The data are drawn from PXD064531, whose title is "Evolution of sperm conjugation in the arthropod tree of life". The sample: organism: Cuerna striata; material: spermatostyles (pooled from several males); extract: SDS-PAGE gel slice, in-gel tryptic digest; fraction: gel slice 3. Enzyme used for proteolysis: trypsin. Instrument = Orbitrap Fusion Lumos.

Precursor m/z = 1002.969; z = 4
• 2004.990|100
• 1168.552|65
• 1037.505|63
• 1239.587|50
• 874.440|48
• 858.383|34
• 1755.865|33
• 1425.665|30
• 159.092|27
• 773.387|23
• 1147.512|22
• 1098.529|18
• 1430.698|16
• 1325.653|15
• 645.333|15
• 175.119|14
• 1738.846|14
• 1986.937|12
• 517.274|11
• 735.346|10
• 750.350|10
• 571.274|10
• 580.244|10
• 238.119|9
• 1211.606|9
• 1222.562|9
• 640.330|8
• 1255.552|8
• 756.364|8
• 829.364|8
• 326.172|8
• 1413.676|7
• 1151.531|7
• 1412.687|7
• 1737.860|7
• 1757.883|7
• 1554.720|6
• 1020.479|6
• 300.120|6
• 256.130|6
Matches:
1. ETSLNLSLYHGNTPLDPGTVTDEEWAMYTQQNIDR, probability 90%
Elemental formula: C173H262N46O62S
Calculated mass: 4007.8483 Da
Backbone bonds with an ion: 12 of 34
Source protein: Tektin (g.24846, A0A1B6GLH9)
Location: 202-236
Precursor neutral mass: 4007.847 Da
Stretches of unproven order: E1-T13, P14-D16, P17-E23, N32-D34
Fragment ions: 175.119 -> y1 +R; 517.274 -> y4 +NID; 645.333 -> y5 +Q; 773.387 -> y6 +Q; 874.440 -> y7 +T; 1037.505 -> y8 +Y; 1168.552 -> y9 +M; 1239.587 -> y10 +A; 1425.665 -> y11 +W; 1554.720 -> y12 +E; 1430.698 -> b13; 1755.865 -> b16 +PLD; 756.364 -> y6-NH3; 1020.479 -> y8-NH3; 1151.531 -> y9-NH3; 1222.562 -> y10-NH3; 300.120 -> b3-H2O; 640.330 -> b6-H2O; 571.274 -> b10-NH3(2+); 1412.687 -> b13-H2O; 1413.676 -> b13-NH3; 1737.860 -> b16-H2O; 1738.846 -> b16-NH3; 238.119 -> internal PGT-H2O; 256.130 -> internal PGT; 326.172 -> internal PLD; 159.092 -> immonium W